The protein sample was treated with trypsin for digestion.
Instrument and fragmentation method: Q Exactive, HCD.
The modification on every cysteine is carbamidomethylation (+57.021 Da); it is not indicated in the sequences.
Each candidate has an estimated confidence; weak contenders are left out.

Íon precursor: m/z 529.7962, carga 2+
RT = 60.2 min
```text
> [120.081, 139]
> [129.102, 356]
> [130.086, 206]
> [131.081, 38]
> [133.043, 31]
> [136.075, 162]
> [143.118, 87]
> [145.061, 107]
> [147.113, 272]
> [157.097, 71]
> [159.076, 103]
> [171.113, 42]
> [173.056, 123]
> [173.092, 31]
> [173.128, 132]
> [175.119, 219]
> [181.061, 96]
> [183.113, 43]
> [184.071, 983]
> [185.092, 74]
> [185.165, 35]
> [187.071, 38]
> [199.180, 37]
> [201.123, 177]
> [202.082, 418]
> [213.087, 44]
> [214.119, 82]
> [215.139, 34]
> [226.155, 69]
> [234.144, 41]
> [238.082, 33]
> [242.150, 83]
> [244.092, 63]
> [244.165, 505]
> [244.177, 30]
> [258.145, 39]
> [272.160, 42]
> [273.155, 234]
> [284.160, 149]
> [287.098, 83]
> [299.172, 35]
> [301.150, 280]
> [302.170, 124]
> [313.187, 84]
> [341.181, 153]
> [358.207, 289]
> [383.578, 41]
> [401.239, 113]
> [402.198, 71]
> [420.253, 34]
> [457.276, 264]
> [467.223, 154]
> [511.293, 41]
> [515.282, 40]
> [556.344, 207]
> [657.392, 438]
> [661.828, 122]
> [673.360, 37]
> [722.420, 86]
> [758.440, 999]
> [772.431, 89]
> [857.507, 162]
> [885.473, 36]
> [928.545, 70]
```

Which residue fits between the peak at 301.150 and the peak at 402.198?
Taking the difference yields 101.048, in agreement with threonine (T), residue mass 101.048.

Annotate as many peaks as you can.
147.11 = y_1 +K, 244.17 = y_2 +P, 358.21 = y_3 +N, 457.28 = y_4 +V, 556.34 = y_5 +V, 657.39 = y_6 +T, 758.44 = y_7 +T, 857.51 = y_8 +V, 928.55 = y_9 +A, 202.08 = b_2 +[Carbamyl]-SA, 301.15 = b_3 +V, 402.20 = b_4 +T, 129.10 = y_1-H2O, 130.09 = y_1-NH3, 226.16 = y_2-H2O, 341.18 = y_3-NH3, 420.25 = y_8-H2O^2+, 184.07 = b_2-H2O, 273.16 = a_3, 143.12 = internal AV-CO, 171.11 = internal AV, 173.13 = internal VT-CO, 183.11 = internal VT-H2O, 201.12 = internal VT, 214.12 = internal VN, 272.16 = internal AVT, 284.16 = internal VTT-H2O, 302.17 = internal VTT, 313.19 = internal VVN, 401.24 = internal VTTV

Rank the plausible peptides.
1. [Carbamyl]-SAVTTVVNPK (confidence 0.90)

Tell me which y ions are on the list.
y1, y2, y3, y4, y5, y6, y7, y8 and y9.